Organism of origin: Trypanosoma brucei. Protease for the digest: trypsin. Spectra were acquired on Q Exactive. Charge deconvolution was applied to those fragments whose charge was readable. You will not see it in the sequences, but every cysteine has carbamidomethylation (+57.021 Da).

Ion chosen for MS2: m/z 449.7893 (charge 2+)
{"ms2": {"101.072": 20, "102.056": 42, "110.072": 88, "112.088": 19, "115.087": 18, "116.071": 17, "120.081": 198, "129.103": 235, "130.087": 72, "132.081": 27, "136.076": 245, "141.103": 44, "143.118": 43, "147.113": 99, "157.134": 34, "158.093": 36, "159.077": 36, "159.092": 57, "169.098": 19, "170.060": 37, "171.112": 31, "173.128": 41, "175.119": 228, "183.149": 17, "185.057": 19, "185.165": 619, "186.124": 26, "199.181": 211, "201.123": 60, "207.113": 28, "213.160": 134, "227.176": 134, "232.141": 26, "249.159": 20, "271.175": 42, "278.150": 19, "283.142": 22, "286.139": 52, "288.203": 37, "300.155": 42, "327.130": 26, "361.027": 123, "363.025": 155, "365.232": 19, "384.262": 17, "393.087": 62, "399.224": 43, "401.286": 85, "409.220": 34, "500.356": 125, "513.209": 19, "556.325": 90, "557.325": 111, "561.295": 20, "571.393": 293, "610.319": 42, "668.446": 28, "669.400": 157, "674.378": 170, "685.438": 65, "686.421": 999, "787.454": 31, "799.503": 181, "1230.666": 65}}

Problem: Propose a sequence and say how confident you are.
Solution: VLN(deam)AVIIR (near certain, 99%)

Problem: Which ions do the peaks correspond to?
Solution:
imm. R-NH3: 112.088
AV-CO internal: 143.118
y1-NH3: 158.093
AV internal: 171.112
y1: 175.119
a2: 185.165
II-CO internal: 199.181
b2: 213.160
II internal: 227.176
y2-NH3: 271.175
N(deam)AV internal: 286.139
y2: 288.203
LN(deam)A internal: 300.155
y3-NH3: 384.262
b4: 399.224
y3: 401.286
y4: 500.356
y5: 571.393
y6-NH3: 669.400
y6: 686.421
y7: 799.503